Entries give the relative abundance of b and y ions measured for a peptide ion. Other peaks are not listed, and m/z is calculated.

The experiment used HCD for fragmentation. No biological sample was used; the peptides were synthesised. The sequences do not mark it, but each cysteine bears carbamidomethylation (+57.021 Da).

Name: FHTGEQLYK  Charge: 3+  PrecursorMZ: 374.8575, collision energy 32
1. 147.11 (72.0) "y1"
2. 285.13 (100.0) "b2"
3. 286.63 (5.0) "b5++"
4. 310.18 (74.0) "y2"
5. 386.18 (20.0) "b3"
6. 423.26 (18.0) "y3"
7. 443.20 (15.0) "b4"
8. 551.32 (3.0) "y4"
9. 572.25 (17.0) "b5"
10. 700.30 (5.0) "b6"

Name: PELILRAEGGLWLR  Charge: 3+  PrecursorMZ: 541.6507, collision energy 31
1. 175.12 (5.0) "y1"
2. 227.10 (25.0) "b2"
3. 340.19 (7.0) "b3"
4. 361.73 (1.0) "b6++"
5. 453.27 (2.0) "b4"
6. 461.77 (1.0) "b8++"
7. 474.28 (2.0) "y3"
8. 529.30 (3.0) "y9++"
9. 585.84 (17.0) "y10++"
10. 642.38 (32.0) "y11++"
11. 644.39 (1.0) "y5"
12. 698.92 (100.0) "y12++"
13. 701.41 (5.0) "y6"
14. 763.45 (79.0) "y13++"
15. 830.45 (2.0) "y7"
16. 901.49 (2.0) "y8"

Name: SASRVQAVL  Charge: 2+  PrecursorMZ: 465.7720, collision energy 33
1. 132.10 (20.0) "y1"
2. 159.08 (8.0) "b2"
3. 231.17 (7.0) "y2"
4. 315.17 (10.0) "b6++"
5. 350.69 (6.0) "b7++"
6. 402.21 (5.0) "b4"
7. 501.28 (5.0) "b5"
8. 629.34 (25.0) "b6"
9. 700.37 (100.0) "b7"
10. 772.47 (17.0) "y7"
11. 799.44 (23.0) "b8"

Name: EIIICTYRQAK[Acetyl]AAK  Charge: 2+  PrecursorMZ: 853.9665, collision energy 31
1. 147.11 (39.0) "y1"
2. 218.15 (41.0) "y2"
3. 243.13 (100.0) "b2"
4. 289.19 (30.0) "y3"
5. 356.22 (56.0) "b3"
6. 459.29 (18.0) "y4"
7. 469.30 (7.0) "b4"
8. 530.33 (6.0) "y5"
9. 619.82 (21.0) "y10++"
10. 676.36 (36.0) "y11++"
11. 732.90 (44.0) "y12++"
12. 789.45 (13.0) "y13++"
13. 814.49 (7.0) "y7"
14. 977.55 (15.0) "y8"
15. 1049.54 (6.0) "b8"
16. 1078.60 (32.0) "y9"
17. 1177.60 (13.0) "b9"
18. 1238.63 (81.0) "y10"
19. 1248.64 (24.0) "b10"
20. 1351.72 (57.0) "y11"
21. 1418.75 (30.0) "b11"
22. 1464.80 (22.0) "y12"
23. 1489.78 (28.0) "b12"
24. 1560.82 (17.0) "b13"

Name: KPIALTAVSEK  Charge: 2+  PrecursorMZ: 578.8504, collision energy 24
1. 147.11 (14.0) "y1"
2. 226.15 (18.0) "b2"
3. 276.16 (5.0) "y2"
4. 339.24 (13.0) "b3"
5. 363.19 (13.0) "y3"
6. 410.28 (10.0) "b4"
7. 462.26 (4.0) "y4"
8. 505.80 (3.0) "b10++"
9. 514.80 (100.0) "y10++"
10. 523.36 (10.0) "b5"
11. 533.29 (5.0) "y5"
12. 624.41 (3.0) "b6"
13. 634.34 (17.0) "y6"
14. 695.45 (4.0) "b7"
15. 747.42 (17.0) "y7"
16. 794.51 (12.0) "b8"
17. 818.46 (43.0) "y8"
18. 881.55 (7.0) "b9"
19. 931.55 (38.0) "y9"
20. 1010.59 (14.0) "b10"
21. 1028.60 (93.0) "y10"

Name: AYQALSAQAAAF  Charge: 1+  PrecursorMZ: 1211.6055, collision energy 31
1. 166.09 (3.0) "y1"
2. 235.11 (11.0) "b2"
3. 237.12 (3.0) "y2"
4. 363.17 (88.0) "b3"
5. 434.20 (100.0) "b4"
6. 507.26 (9.0) "y5"
7. 547.29 (35.0) "b5"
8. 634.32 (23.0) "b6"
9. 705.36 (16.0) "b7"
10. 833.42 (13.0) "b8"
11. 904.45 (29.0) "b9"
12. 975.49 (9.0) "b10"

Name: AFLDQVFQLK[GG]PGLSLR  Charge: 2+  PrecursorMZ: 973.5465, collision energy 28
1. 175.12 (8.0) "y1"
2. 219.11 (5.0) "b2"
3. 288.20 (3.0) "y2"
4. 332.20 (4.0) "b3"
5. 375.24 (6.0) "y3"
6. 447.22 (6.0) "b4"
7. 575.28 (9.0) "b5"
8. 642.39 (100.0) "y6"
9. 674.35 (19.0) "b6"
10. 750.44 (2.0) "y12++"
11. 807.95 (3.0) "y13++"
12. 821.42 (7.0) "b7"
13. 864.49 (5.0) "y14++"
14. 884.53 (34.0) "y7"
15. 949.48 (7.0) "b8"
16. 997.62 (22.0) "y8"
17. 1062.56 (15.0) "b9"
18. 1125.67 (22.0) "y9"
19. 1272.74 (47.0) "y10"
20. 1304.70 (20.0) "b10"
21. 1371.81 (13.0) "y11"
22. 1499.87 (4.0) "y12"
23. 1614.90 (2.0) "y13"

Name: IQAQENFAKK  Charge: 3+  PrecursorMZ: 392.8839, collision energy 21
1. 147.11 (5.0) "y1"
2. 242.15 (19.0) "b2"
3. 247.16 (2.0) "y4++"
4. 275.21 (2.0) "y2"
5. 304.18 (3.0) "y5++"
6. 313.19 (3.0) "b3"
7. 346.24 (6.0) "y3"
8. 368.70 (1.0) "y6++"
9. 432.73 (6.0) "y7++"
10. 441.25 (3.0) "b4"
11. 468.25 (100.0) "y8++"
12. 493.31 (6.0) "y4"
13. 532.28 (36.0) "y9++"
14. 570.29 (2.0) "b5"
15. 607.36 (4.0) "y5"
16. 684.33 (1.0) "b6"
17. 736.40 (7.0) "y6"
18. 864.46 (1.0) "y7"

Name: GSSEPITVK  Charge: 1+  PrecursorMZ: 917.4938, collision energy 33
1. 147.11 (17.0) "y1"
2. 246.18 (6.0) "y2"
3. 347.23 (54.0) "y3"
4. 361.14 (10.0) "b4"
5. 458.19 (13.0) "b5"
6. 460.31 (3.0) "y4"
7. 557.37 (100.0) "y5"
8. 571.27 (6.0) "b6"
9. 672.32 (13.0) "b7"
10. 686.41 (3.0) "y6"
11. 771.39 (10.0) "b8"
12. 773.44 (5.0) "y7"
13. 860.47 (2.0) "y8"

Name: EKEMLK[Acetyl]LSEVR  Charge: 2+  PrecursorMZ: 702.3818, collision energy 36
1. 175.12 (31.0) "y1"
2. 258.14 (13.0) "b2"
3. 274.19 (52.0) "y2"
4. 387.19 (26.0) "b3"
5. 387.23 (2.0) "y6++"
6. 403.23 (8.0) "y3"
7. 490.26 (43.0) "y4"
8. 518.23 (4.0) "b4"
9. 603.35 (64.0) "y5"
10. 631.31 (2.0) "b5"
11. 637.86 (10.0) "y10++"
12. 773.45 (95.0) "y6"
13. 801.42 (2.0) "b6"
14. 886.54 (77.0) "y7"
15. 1017.58 (85.0) "y8"
16. 1146.62 (100.0) "y9"

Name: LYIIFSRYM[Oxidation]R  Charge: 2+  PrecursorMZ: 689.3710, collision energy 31
1. 175.12 (35.0) "y1"
2. 277.15 (100.0) "b2"
3. 390.24 (51.0) "b3"
4. 485.22 (2.0) "y3"
5. 494.76 (2.0) "y7++"
6. 503.32 (8.0) "b4"
7. 551.30 (8.0) "y8++"
8. 632.83 (3.0) "y9++"
9. 650.39 (2.0) "b5"
10. 728.35 (2.0) "y5"
11. 875.42 (5.0) "y6"
12. 893.52 (6.0) "b7"
13. 988.50 (4.0) "y7"
14. 1056.59 (4.0) "b8"
15. 1203.62 (8.0) "b9"

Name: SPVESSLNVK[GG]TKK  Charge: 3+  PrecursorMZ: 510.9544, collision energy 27
1. 147.11 (4.7) "y1"
2. 185.09 (20.0) "b2"
3. 275.21 (1.2) "y2"
4. 284.16 (8.2) "b3"
5. 309.70 (1.2) "y4++"
6. 359.23 (2.4) "y5++"
7. 376.26 (5.9) "y3"
8. 413.20 (5.9) "b4"
9. 416.26 (3.5) "y6++"
10. 472.80 (2.4) "y7++"
11. 500.24 (2.4) "b5"
12. 516.31 (4.7) "y8++"
13. 559.83 (38.8) "y9++"
14. 587.27 (1.2) "b6"
15. 618.39 (11.8) "y4"
16. 624.35 (71.7) "y10++"
17. 673.89 (100.0) "y11++"
18. 692.88 (1.2) "b12++"
19. 700.35 (2.4) "b7"
20. 717.46 (4.7) "y5"
21. 722.41 (16.5) "y12++"
22. 814.39 (2.4) "b8"
23. 831.50 (7.1) "y6"
24. 913.46 (1.2) "b9"
25. 944.59 (1.2) "y7"
26. 1031.62 (1.2) "y8"
27. 1118.65 (4.7) "y9"